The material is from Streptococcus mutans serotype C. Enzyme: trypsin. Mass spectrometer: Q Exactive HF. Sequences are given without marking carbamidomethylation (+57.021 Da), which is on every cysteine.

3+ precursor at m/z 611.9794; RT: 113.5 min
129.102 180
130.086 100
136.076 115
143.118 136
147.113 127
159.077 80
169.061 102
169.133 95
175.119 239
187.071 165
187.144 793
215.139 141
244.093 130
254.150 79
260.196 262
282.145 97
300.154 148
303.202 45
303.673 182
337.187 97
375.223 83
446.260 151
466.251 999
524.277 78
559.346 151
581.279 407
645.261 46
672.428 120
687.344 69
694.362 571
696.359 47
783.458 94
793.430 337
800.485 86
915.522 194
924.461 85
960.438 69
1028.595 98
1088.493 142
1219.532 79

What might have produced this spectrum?
  TIDAGSNM[Oxidation]LDQLLADLK: 99%

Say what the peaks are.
{"129.102": "y1-H2O", "130.086": "y1-NH3", "147.113": "y1", "187.144": "a2", "215.139": "b2", "244.093": "int(DAG)", "260.196": "y2", "375.223": "y3", "446.260": "y4", "559.346": "y5", "672.428": "y6", "783.458": "y7-NH3", "800.485": "y7", "1028.595": "y9"}
Further peaks fit a co-eluting peptide: EGLMTTIHAYTGDQMVLDGPHR [z=4] - y1 175.119, b2 187.071, b3 300.154, y4 466.251, y5 581.279, y6 694.362, y7 793.430